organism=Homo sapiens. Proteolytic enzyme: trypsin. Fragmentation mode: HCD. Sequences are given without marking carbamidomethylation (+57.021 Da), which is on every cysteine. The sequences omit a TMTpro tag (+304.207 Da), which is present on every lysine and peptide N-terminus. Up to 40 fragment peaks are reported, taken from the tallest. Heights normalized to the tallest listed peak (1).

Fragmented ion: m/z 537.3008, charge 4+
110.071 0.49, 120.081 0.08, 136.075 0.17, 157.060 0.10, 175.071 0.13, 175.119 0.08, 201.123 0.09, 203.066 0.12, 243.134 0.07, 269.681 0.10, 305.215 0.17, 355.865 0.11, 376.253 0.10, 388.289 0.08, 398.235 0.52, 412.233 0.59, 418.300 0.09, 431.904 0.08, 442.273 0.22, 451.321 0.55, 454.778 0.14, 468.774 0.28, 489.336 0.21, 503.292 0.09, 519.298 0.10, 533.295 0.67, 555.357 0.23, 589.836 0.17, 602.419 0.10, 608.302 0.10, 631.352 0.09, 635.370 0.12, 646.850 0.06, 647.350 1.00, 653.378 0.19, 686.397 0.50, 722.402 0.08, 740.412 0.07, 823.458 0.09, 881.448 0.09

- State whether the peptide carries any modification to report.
  None.

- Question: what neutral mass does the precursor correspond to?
  That works out to 2145.174 Da: (m/z − 1.00728) × 4.

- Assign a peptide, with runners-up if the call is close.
  HLMHLELDISDSK
Probability: 99%
Lower-ranked matches: none close

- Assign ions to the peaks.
    647.350 b8++
  533.295 b6++
  412.233 b4++
  451.321 y1+
  686.397 b3+
  110.071 immonium H
  468.774 b5++
  555.357 b2+
  442.273 b1+
  653.378 y3+
  305.215 whole tag
  589.836 b7++
  175.071 int SD-CO
  635.370 y3-H2O+
  203.066 int SD
  355.865 b6+++
  269.681 y2++
  823.458 b4+
  201.123 int IS
  722.402 y4-H2O+
  431.904 b8+++
  740.412 y4+
  243.134 int LE

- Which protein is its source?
  NADPH--cytochrome P450 reductase (POR, P16435), residues 299 to 311.